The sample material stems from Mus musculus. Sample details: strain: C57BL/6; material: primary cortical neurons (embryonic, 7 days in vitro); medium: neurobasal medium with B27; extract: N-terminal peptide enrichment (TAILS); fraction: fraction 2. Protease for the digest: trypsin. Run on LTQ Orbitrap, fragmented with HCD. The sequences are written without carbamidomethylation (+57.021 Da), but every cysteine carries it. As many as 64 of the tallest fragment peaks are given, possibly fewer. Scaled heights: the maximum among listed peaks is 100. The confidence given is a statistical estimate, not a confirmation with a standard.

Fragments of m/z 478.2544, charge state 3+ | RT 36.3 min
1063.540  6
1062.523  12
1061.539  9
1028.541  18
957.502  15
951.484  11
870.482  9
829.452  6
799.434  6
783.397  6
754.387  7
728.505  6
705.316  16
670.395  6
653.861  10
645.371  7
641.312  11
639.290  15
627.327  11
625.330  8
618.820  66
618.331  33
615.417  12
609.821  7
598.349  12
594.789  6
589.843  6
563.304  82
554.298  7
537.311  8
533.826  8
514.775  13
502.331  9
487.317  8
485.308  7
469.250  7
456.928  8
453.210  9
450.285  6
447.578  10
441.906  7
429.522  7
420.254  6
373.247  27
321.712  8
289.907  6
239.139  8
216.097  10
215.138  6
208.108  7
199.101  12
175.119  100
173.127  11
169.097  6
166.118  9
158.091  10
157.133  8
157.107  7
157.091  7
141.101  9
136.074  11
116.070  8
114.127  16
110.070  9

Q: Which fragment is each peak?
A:
136.074 imm Y
141.101 internal PA-CO
157.107 y1-H2O
158.091 y1-NH3
169.097 internal PA
175.119 y1
453.210 y3
487.317 internal PASAK(me2+4)
514.775 y8 2+
554.298 y9-H2O 2+
563.304 y9 2+
618.331 y10-H2O 2+
618.820 y10-NH3 2+
625.330 internal K(me2+4)WYD
627.327 y10 2+
639.290 y4
799.434 y5
870.482 y6
957.502 y7
1028.541 y8

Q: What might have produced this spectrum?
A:
#1 (me2+4)-M(ox)QPASAK(me2+4)WYDR | 0.90

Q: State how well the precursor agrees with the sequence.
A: Using the theoretical m/z of 478.2546, one obtains an error of -0.5 ppm.